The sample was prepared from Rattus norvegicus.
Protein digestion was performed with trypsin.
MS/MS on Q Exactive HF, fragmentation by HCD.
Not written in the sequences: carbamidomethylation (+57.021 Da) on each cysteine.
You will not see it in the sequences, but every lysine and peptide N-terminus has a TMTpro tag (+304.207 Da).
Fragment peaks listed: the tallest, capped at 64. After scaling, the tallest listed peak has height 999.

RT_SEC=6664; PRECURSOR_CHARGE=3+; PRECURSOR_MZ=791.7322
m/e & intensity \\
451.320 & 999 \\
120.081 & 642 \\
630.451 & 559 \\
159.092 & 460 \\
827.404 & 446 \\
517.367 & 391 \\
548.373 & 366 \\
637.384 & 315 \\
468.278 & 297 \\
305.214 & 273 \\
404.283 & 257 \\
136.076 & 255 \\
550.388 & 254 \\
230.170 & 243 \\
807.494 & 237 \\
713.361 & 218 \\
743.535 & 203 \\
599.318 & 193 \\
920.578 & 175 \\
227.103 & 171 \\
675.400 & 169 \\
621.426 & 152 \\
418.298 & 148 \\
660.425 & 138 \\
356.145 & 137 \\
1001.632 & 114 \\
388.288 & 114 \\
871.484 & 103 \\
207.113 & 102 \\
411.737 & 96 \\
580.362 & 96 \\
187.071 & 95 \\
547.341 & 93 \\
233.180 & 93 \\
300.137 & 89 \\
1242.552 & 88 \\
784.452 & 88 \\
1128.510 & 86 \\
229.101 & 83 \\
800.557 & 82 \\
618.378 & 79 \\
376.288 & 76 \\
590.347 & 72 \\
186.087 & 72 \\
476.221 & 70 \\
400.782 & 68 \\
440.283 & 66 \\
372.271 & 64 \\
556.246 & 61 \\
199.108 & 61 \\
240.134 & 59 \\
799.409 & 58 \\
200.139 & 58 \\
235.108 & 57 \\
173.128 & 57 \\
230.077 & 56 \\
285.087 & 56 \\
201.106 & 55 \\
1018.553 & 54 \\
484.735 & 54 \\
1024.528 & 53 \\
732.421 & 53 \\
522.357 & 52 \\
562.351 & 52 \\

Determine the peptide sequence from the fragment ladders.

Precursor at m/z 791.7322 and 3+, hence neutral mass 2372.175 Da.

y-ion ladder, read starting at the C-terminus, from H2O plus a proton (19.018):
y1 451.320: +432.302 = K(+304.21)
y2 580.362: +129.042 = E
y3 637.384: +57.022 = G
y4 784.452: +147.068 = F
y5 871.484: +87.032 = S
y6 1018.553: +147.069 = F
Spacing between the final y ion and MH+: 1354.63 = an unassigned stretch

Take a proton (1.007) as the start and read the b series from the N-terminus:
b1 468.278: +467.271 = Y with the terminal +304.21
b2 599.318: +131.040 = M
b3 713.361: +114.043 = N
b4 827.404: +114.043 = N
b6 1128.510: +301.106 = tentatively D + W, order unknown
b7 1242.552: +114.042 = N

Across the two ladders, b 1242.552 to the complement of y 1018.553: 113.08 = L/I

The steps fix YMNN[gap 301.106]NLFSFGEK, where a mass stands for residues that they leave open. I and L are not distinguished.

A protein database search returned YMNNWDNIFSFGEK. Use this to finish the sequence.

WD weighs 301.106, for the gap of 301.106.
The whole peptide comes to 2372.176 Da, against 2372.175 measured.

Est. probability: 99%
Peak labels:
120.08 imm F
136.08 imm Y
159.09 imm W
187.07 int(GE)
207.11 int(FS-28)
230.08 int(DN)
235.11 int(FS)
305.21 intact tag
440.28 a1
451.32 y1
468.28 b1
562.35 y2-18
580.36 y2
599.32 b2
637.38 y3
713.36 b3
784.45 y4
799.41 a4
827.40 b4
871.48 y5
1018.55 y6
1128.51 b6
1242.55 b7